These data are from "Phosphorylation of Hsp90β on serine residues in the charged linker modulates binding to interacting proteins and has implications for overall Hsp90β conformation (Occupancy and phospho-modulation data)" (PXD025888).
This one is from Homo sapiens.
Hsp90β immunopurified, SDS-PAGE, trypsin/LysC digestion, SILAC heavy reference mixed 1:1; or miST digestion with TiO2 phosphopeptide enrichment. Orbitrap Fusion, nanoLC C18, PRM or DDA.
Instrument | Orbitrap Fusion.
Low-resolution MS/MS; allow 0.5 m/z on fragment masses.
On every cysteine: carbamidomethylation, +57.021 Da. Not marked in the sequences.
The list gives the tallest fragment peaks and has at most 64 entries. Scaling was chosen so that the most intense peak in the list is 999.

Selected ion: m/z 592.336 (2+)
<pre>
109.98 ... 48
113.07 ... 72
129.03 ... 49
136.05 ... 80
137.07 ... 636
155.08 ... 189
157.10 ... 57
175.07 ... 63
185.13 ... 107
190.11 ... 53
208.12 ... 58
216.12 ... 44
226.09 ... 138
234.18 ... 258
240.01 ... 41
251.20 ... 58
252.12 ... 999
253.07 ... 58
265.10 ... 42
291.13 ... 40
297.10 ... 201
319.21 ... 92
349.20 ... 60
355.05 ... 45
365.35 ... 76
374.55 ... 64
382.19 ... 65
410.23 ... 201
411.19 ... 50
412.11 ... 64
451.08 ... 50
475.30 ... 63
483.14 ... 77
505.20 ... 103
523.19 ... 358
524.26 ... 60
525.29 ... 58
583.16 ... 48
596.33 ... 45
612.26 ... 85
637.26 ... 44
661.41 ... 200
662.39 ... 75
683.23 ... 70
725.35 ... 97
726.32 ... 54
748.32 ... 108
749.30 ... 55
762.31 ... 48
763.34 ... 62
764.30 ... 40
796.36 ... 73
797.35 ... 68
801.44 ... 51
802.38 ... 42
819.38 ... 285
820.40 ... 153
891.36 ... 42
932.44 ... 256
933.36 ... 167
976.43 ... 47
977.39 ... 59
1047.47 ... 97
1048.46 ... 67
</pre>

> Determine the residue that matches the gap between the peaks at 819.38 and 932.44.
The gap equals 113.06 and corresponds to leucine or isoleucine (L/I), which has a residue mass of 113.08.

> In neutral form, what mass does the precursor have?
(m/z − 1.00728) × 2 = 1182.657 Da.

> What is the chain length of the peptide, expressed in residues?
The peptide has 11 residues.

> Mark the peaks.
* 155.08 = y1 +K(+8.01)
* 252.12 = y2 +P
* 365.35 = y3 +I
* 661.41 = y6 +PQA
* 976.43 = y9 +EAD
* 1047.47 = y10 +A
* 208.12 = b2 +K(+8.01)A
* 523.19 = b5 +EAD
* 748.32 = b7 +PQ
* 819.38 = b8 +A
* 410.23 = b8(2+)
* 932.44 = b9 +I
* 137.07 = y1-H2O
* 234.18 = y2-H2O
* 190.11 = b2-H2O
* 319.21 = b3-H2O
* 505.20 = b5-H2O
* 801.44 = b8-H2O
* 662.39 = y6 13C
* 749.30 = b7 13C
* 820.40 = b8 13C
* 933.36 = b9 13C
* 1048.46 = y10 13C

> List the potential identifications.
#1 K(+8.01)AEADPQAIPK(+8.01) 0.99

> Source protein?
Methyl-CpG-binding protein 2 (MECP2, P51608), residues 256 to 266.